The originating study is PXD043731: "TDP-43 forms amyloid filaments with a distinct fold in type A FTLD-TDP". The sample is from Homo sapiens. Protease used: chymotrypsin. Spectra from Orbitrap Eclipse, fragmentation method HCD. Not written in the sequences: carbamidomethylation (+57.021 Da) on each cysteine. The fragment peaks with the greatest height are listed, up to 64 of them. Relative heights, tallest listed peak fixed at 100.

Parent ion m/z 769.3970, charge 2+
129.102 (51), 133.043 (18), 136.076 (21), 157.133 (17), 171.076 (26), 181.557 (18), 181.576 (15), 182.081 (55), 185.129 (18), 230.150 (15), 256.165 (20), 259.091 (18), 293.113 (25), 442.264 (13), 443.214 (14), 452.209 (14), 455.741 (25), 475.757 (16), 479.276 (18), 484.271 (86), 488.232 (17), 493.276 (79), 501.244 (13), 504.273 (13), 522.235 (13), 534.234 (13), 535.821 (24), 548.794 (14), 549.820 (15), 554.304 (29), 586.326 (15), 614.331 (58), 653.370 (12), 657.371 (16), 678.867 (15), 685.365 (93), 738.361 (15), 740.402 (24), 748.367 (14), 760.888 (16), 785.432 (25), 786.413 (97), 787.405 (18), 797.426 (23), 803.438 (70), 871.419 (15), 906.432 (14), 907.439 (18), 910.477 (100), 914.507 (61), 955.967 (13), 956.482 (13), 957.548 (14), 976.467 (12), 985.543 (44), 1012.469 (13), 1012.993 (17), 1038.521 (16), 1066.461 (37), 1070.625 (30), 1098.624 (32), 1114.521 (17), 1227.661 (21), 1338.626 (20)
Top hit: RENTLATKAIEEY
Reliability: very strong, 99%
Modified residues: none | Calculated monoisotopic mass: 1536.7784 Da | Error: +0.7 ppm | Share of listed intensity explained: 50% | Backbone bonds with an ion: 9 of 12 | Residues whose order the peaks leave open: R1-T4
Peak annotations: {"786.413": "b7", "685.365": "b6", "484.271": "b9-H2O(2+)", "493.276": "b9(2+)", "914.507": "b8", "614.331": "b5", "182.081": "y1", "985.543": "b9", "1098.624": "b10", "293.113": "y2-H2O", "1227.661": "b11", "136.076": "Y immonium", "185.129": "internal LA", "259.091": "internal EE", "907.439": "y8-NH3", "157.133": "internal LA-CO", "657.371": "a6", "760.888": "parent-NH3(2+)", "678.867": "b12(2+)", "549.820": "b10(2+)", "230.150": "internal TK", "957.548": "a9", "443.214": "internal AIEE", "501.244": "b4", "442.264": "internal KAIE"}